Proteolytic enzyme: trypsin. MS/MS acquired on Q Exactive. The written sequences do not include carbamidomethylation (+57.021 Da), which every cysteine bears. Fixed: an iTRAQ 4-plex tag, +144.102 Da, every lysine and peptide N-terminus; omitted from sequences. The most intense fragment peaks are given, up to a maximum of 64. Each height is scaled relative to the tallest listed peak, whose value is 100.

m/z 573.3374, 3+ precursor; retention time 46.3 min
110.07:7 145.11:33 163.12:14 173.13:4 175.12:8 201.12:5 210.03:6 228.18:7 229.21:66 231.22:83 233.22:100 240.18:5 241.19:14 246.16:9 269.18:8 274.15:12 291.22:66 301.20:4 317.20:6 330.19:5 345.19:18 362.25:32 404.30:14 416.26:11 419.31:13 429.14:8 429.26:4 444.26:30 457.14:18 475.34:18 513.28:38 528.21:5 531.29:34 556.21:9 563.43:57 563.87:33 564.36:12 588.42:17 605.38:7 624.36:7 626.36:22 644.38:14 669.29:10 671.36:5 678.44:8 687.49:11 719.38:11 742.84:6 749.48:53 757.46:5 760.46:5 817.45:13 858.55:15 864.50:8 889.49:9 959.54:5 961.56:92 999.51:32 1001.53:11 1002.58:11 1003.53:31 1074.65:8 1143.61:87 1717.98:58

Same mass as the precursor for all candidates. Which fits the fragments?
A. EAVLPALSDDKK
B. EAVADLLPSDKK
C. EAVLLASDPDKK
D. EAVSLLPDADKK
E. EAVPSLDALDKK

Answer: D
The b and y ions that match come to 5 for A, 5 for B, 5 for C, 12 for D and 5 for E.

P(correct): 99%
Peak annotations: 145.11 intact tag, 246.16 a(1), 274.15 b(1), 291.22 y(1), 317.20 a(2), 345.19 b(2), 416.26 a(3), 444.26 b(3), 513.28 b(4)-H2O, 531.29 b(4), 626.36 b(5)-H2O, 644.38 b(5), 678.44 y(3), 749.48 y(4), 757.46 b(6), 864.50 y(5), 961.56 y(6), 1074.65 y(7)